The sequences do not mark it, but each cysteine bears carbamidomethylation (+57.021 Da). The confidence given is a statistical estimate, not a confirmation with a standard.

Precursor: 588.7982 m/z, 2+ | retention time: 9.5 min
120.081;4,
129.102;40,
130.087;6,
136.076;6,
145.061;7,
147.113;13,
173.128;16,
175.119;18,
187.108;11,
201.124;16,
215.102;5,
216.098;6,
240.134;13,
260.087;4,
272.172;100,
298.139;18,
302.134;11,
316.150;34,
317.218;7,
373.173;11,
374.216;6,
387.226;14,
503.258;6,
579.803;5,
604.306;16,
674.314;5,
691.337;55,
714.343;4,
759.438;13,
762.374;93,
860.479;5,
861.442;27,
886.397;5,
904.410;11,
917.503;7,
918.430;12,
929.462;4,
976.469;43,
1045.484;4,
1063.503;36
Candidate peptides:
- ISDVASTEQAR [0.99]
Chemical formula: C47H81N15O20
Theoretical neutral mass: 1175.5782 Da
Precursor error: +3.1 ppm
Share of listed intensity explained: 60%
Cleavages seen: 9 of 10
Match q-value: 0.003
Neutral mass: 1175.582 Da
Order taken from the database: Q9-A10
Explained peaks: 173.128 is a2, 175.119 is y1, 187.108 is internal-DV-CO, 201.124 is b2, 215.102 is internal-DV, 298.139 is b3-H2O, 302.134 is internal-SDV, 316.150 is b3, 373.173 is y7-NH3 2+, 374.216 is y3, 503.258 is y4, 604.306 is y5, 674.314 is y6-NH3, 691.337 is y6, 762.374 is y7, 861.442 is y8, 976.469 is y9, 1045.484 is y10-H2O, 1063.503 is y10

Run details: Cleavage enzyme: trypsin. Ion dissociation was performed by HCD.